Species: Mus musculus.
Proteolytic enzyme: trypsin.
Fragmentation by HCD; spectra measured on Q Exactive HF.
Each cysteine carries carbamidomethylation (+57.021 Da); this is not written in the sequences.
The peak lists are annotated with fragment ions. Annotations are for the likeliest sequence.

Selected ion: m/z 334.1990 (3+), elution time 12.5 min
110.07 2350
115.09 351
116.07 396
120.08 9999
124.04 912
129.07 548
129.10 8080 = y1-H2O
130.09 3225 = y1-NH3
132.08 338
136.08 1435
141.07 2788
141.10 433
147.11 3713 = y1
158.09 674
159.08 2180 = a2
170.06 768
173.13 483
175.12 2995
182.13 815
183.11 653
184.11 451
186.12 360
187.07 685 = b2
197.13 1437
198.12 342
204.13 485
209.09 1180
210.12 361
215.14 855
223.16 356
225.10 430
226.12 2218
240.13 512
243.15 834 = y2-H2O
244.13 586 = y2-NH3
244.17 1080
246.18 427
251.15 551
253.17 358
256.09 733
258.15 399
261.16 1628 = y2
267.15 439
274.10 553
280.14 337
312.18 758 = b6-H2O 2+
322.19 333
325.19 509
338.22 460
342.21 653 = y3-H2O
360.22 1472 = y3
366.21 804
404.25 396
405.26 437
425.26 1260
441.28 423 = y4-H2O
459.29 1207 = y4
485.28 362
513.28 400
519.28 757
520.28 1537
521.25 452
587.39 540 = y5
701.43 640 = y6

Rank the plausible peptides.
GEINKVVNK (firm)

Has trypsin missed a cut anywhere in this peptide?
The enzyme failed to cut after K5, giving a count of 1.